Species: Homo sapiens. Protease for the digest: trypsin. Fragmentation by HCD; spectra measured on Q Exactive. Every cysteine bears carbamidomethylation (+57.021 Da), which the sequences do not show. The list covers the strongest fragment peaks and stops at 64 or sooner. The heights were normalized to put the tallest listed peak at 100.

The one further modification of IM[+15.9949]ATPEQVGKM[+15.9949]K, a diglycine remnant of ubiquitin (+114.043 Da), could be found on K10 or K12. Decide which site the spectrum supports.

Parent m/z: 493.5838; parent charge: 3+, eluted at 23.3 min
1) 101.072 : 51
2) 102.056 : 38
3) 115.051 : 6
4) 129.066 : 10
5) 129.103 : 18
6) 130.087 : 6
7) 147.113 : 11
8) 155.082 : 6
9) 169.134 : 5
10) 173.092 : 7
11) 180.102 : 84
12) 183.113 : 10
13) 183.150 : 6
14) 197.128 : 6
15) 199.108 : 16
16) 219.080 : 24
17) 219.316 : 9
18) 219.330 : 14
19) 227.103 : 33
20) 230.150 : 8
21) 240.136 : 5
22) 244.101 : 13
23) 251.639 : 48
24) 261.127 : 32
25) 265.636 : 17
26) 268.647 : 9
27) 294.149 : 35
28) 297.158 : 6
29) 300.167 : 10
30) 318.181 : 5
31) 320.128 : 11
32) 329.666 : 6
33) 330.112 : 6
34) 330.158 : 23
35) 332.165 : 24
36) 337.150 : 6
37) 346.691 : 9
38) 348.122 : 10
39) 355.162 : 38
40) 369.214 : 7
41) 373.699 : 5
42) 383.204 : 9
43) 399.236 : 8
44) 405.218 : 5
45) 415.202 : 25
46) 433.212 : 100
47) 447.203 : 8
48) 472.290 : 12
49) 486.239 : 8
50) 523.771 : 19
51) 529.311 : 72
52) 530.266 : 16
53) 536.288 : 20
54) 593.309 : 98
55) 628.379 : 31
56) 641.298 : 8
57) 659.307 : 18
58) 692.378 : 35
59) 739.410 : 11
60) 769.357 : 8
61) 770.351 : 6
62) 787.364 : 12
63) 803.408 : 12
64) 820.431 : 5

The modification is located at K10, i.e. IM[+15.9949]ATPEQVGK[+114.0429]M[+15.9949]K. Looking at y1 at 147.113 and y2 at 294.149, the match is with K10, not with K12.

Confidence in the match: 0.99
Fragment ions: 101.07 is immonium Q | 102.06 is immonium E | 129.10 is y1-H2O | 130.09 is y1-NH3 | 147.11 is y1 | 155.08 is internal AT-H2O | 173.09 is internal AT | 197.13 is b2-CH4SO | 199.11 is internal TP | 219.08 is internal M[+15.9949]A | 227.10 is internal PE | 230.15 is y2-CH4SO | 261.13 is b2 | 268.65 is y3++ | 294.15 is y2 | 297.16 is y4++ | 300.17 is internal GK[+114.0429] | 320.13 is internal M[+15.9949]AT | 332.17 is b3 | 337.15 is internal PEQ-H2O | 346.69 is y5++ | 355.16 is internal PEQ | 369.21 is b4-CH4SO | 399.24 is internal VGK[+114.0429] | 405.22 is a4 | 415.20 is b4-H2O | 433.21 is b4 | 447.20 is internal GK[+114.0429]M[+15.9949] | 472.29 is y3-CH4SO | 523.77 is y8++ | 529.31 is y4-CH4SO | 530.27 is b5 | 536.29 is y3 | 593.31 is y4 | 628.38 is y5-CH4SO | 641.30 is b6-H2O | 659.31 is b6 | 692.38 is y5 | 769.36 is b7-H2O | 787.36 is b7 | 803.41 is y6-NH3 | 820.43 is y6